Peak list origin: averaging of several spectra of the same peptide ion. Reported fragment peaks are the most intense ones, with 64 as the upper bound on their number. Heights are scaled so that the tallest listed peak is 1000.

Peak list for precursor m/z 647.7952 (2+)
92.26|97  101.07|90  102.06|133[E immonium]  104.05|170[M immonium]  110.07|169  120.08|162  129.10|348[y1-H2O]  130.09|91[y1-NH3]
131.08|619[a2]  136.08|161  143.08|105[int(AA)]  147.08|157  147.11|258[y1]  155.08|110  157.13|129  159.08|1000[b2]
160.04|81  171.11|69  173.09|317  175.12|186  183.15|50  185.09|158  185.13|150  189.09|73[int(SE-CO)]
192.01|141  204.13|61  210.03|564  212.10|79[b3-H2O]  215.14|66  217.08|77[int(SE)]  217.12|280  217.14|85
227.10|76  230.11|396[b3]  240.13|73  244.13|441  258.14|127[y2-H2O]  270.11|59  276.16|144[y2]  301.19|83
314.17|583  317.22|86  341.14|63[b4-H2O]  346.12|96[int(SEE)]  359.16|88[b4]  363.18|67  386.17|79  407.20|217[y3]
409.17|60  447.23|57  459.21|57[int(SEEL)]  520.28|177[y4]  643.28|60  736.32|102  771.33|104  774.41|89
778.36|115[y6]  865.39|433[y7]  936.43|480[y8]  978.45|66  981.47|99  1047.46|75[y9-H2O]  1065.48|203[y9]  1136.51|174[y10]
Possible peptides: {"SAAEASEELMEK": "almost certain"}
PTMs: none
Calculated mass: 1293.5758 Da
Species: Escherichia coli

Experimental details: Sample from Escherichia coli. The spectra were recorded with HCD fragmentation.